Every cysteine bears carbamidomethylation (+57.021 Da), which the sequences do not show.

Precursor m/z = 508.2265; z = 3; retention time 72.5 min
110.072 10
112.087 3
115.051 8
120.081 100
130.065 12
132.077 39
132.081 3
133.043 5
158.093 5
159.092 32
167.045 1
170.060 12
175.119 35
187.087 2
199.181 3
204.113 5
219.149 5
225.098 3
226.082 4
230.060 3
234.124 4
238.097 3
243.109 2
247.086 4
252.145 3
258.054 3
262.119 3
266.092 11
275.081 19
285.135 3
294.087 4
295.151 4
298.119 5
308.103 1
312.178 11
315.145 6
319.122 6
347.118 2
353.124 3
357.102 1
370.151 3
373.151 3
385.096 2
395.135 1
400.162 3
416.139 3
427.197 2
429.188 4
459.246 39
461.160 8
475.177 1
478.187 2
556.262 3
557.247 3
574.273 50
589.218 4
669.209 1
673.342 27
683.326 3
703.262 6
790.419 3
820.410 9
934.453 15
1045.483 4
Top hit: NCWQNFVDFHR - 99%
Molecular formula: C68H91N21O18S; Calculated mass: 1521.6572 Da; Intensity explained: 74%; Order taken from the database: N1-C2
Peak annotations:
* 110.072 = imm H
* 112.087 = imm R-NH3
* 120.081 = imm F
* 133.043 = imm C(cam)
* 158.093 = y1-NH3
* 159.092 = imm W
* 175.119 = y1
* 234.124 = internal NF-CO
* 243.109 = internal QN
* 247.086 = a2
* 258.054 = b2-NH3
* 262.119 = internal NF
* 275.081 = b2
* 285.135 = internal FH
* 295.151 = y2-NH3
* 312.178 = y2
* 315.145 = internal WQ
* 319.122 = internal CW-CO
* 347.118 = internal CW
* 400.162 = internal DFH
* 429.188 = internal WQN
* 459.246 = y3
* 461.160 = b3
* 475.177 = internal CWQ
* 556.262 = y4-H2O
* 557.247 = y4-NH3
* 574.273 = y4
* 589.218 = b4
* 673.342 = y5
* 703.262 = b5
* 820.410 = y6
* 934.453 = y7
* 1045.483 = y8-NH3

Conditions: Peptides were produced with trypsin as the protease. Run on Q Exactive.